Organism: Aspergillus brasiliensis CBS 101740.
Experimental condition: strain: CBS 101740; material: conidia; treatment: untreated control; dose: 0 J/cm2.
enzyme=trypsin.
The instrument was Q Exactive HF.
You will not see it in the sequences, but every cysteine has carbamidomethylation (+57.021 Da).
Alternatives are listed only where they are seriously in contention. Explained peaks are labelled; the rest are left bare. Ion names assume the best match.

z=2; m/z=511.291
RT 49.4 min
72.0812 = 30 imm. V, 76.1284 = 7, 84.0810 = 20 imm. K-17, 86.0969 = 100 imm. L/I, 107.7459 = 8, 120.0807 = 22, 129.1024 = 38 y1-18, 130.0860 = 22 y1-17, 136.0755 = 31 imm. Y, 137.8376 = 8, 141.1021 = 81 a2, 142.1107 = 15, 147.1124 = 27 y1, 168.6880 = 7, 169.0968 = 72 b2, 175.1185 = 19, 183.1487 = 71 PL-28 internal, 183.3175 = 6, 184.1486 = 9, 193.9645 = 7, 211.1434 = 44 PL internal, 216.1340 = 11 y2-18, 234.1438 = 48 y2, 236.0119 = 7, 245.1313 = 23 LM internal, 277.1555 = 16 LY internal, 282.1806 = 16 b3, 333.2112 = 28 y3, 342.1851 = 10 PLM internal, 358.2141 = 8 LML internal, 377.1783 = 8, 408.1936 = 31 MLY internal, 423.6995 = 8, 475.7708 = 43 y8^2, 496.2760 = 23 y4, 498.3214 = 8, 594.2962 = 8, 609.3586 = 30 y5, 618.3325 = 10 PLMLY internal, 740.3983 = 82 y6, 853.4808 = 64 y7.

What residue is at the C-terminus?
That is lysine (K).

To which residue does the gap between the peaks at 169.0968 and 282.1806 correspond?
Delta = 113.0838; match: leucine or isoleucine (L/I) (residue mass 113.0841).

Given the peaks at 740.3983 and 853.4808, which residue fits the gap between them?
Peak-to-peak difference 113.0825; matches leucine or isoleucine (L/I), residue mass 113.0841.

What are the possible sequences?
APLMLYVSK, probability 99%

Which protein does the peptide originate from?
Elongation factor 2 (ASPBRDRAFT_400991, A0A1L9UWY7), residues 365 to 373.

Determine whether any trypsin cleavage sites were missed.
Zero.

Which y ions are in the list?
y1, y2, y3, y4, y5, y6, y7 and y8.